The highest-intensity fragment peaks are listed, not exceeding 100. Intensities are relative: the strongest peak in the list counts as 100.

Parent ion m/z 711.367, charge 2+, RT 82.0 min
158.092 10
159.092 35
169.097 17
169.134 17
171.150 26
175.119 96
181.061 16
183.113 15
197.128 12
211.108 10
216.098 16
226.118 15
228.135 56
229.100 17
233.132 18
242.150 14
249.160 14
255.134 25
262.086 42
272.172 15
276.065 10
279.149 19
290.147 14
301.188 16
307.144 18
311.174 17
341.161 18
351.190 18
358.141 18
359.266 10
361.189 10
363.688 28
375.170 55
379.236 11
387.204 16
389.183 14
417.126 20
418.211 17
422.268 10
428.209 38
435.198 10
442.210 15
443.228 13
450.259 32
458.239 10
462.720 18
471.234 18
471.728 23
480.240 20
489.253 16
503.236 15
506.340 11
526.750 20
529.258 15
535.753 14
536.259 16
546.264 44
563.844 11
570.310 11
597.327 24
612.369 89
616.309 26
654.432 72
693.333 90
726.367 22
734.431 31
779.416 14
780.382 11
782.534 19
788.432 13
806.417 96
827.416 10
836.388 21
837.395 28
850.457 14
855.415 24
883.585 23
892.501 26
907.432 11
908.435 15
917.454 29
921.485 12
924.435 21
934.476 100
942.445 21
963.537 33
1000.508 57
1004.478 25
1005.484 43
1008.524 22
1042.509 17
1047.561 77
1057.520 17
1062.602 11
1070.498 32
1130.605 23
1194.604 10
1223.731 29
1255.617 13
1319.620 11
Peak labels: 175.119: y1 +R, 290.147: y2 +D, 546.264: y4 +QQ, 693.333: y5 +F, 806.417: y6 +L, 934.476: y7 +Q, 1047.561: y8 +L, 1194.604: y9 +M[+15.9949], 228.135: b2 +IN, 375.170: b3 +M[+15.9949], 616.309: b5 +LQ, 158.092: y1-NH3, 917.454: y7-NH3, 1130.605: y9-CH4SO, 211.108: b2-NH3, 311.174: b3-CH4SO, 358.141: b3-NH3
Call: INM[+15.9949]LQLFQQDR [secure]
Modifications: oxidation on M3; Formula: C61H100N18O19S; Monoisotopic mass: 1420.7133 Da; Matched intensity: 31%; Protein: Glucose-6-phosphate isomerase (778462, Q2F5I6); Position in protein: 27-37; Stretches of unproven order: I1-N2
Probably co-isolated: RGHVFEESQVAGTPMFIVK (3+), giving 351.190: b3, 359.266: y3, 450.259: b4, 597.327: b5, 726.367: b6, 734.431: y6, 855.415: b7, 892.501: y8, 942.445: b8, 963.537: y9, 1062.602: y10, 1070.498: b9

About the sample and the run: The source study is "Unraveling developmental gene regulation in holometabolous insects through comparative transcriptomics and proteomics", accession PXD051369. The sample derives from Bombyx mori. The peptides come from proteins digested with trypsin. Fragmentation: HCD; instrument: Orbitrap Exploris 480.